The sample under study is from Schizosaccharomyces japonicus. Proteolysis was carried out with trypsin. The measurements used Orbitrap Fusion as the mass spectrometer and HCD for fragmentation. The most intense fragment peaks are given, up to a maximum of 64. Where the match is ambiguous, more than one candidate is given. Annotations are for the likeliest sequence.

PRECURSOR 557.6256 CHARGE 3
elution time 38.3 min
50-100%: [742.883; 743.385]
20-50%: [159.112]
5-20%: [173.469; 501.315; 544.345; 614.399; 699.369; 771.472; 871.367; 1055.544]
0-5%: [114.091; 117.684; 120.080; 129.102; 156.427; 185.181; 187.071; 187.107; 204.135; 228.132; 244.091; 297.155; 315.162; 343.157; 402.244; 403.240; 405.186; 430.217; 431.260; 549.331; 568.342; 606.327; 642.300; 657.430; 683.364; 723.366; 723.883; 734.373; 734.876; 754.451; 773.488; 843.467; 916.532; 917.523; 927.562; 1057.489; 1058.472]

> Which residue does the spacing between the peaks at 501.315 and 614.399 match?
Spacing 113.084 -> leucine or isoleucine (L/I), residue mass 113.084.

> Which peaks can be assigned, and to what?
y3 +QVR 402.244, y4 +V 501.315, y5 +L 614.399, y7 +ND 843.467, y9 +PD 1055.544, y10^2+ +R 606.327, y11^2+ +W 699.369, y12^2+ +S 742.883, b2 +SV 187.107, y12-17^2+ 734.373, a2 159.112, internal-VQ 228.132, internal-SWR 430.217, y12-17^2+ iso1 734.876, y12^2+ iso1 743.385

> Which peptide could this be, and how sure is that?
1. SVSWRPDNDLVQVR	near certain
Likely also present: ADGVNIINIGK (2+), giving b2 187.071, y2 204.135, b3 244.091, y4 431.260, y5 544.345, y6 657.430, y7 771.472, y9 927.562